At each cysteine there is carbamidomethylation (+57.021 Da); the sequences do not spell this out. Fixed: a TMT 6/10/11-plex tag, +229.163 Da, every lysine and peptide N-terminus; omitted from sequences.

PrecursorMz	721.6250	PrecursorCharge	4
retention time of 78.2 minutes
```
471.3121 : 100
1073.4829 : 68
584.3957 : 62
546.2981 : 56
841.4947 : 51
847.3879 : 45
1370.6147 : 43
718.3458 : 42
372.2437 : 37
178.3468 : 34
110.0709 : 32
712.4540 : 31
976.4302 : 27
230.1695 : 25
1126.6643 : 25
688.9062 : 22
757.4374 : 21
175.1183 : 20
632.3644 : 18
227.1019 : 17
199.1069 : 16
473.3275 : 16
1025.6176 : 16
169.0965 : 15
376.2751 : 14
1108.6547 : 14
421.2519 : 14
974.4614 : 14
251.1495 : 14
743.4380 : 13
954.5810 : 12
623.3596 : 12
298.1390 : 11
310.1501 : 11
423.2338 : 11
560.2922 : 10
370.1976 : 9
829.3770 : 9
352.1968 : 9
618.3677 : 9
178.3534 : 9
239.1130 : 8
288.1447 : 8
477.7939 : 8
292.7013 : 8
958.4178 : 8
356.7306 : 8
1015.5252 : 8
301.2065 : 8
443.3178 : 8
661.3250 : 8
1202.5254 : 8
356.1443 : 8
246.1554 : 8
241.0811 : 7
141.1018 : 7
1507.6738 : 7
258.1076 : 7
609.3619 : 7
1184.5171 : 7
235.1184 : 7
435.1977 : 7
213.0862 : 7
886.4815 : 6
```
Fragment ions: 110.07 -> immonium H | 141.10 -> int. PA-CO | 169.10 -> int. PA | 175.12 -> y1 | 199.11 -> int. EP-CO | 227.10 -> int. EP | 230.17 -> tag ion | 235.12 -> int. HP | 239.11 -> int. TH | 246.16 -> y2 | 251.15 -> int. HL | 258.11 -> int. QE | 298.14 -> int. PAE | 301.21 -> b1 | 310.15 -> int. ATH | 352.20 -> int. THL | 356.14 -> int. EPE | 372.24 -> b2 | 423.23 -> int. LATH | 435.20 -> int. HPAE | 443.32 -> a3 | 471.31 -> b3 | 546.30 -> y5 | 584.40 -> b4 | 623.36 -> b10-H2O++ | 632.36 -> b10++ | 661.33 -> y6 | 688.91 -> b11++ | 712.45 -> b5 | 718.35 -> y7 | 757.44 -> b12++ | 829.38 -> y8-H2O | 841.49 -> b6 | 847.39 -> y8 | 954.58 -> b7 | 958.42 -> y9-H2O | 976.43 -> y9 | 1025.62 -> b8 | 1073.48 -> y10 | 1108.65 -> b9-H2O | 1126.66 -> b9 | 1184.52 -> y11-H2O | 1202.53 -> y11 | 1370.61 -> y13 | 1507.67 -> y14
Possible sequences:
- AAVLQELATHLHPAEPEEGDSNVAR [0.99]
Mods: only the fixed ones; Formula: C121[13C]4H200N35[15N]O42; Theoretical neutral mass: 2882.4725 Da; Mass error: -0.6 ppm; Intensity explained: 83%; Cleavages seen: 21 of 24; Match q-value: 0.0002; Protein match: Protein LRATD2 (LRATD2, Q96KN1); Location: 263-287; Organism: Homo sapiens; Neutral mass: 2882.471 Da; Residues the ladder does not order: P13-A14, S21-V23

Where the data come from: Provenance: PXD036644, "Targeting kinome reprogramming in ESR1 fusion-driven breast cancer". The study's record names Homo sapiens and Mus musculus. Conditions of this sample: material: patient-derived xenograft tumor; clinical group: ER-positive breast cancer; fraction: 05. Proteolytic enzyme: trypsin. Instrument = LTQ Orbitrap; fragmentation = HCD.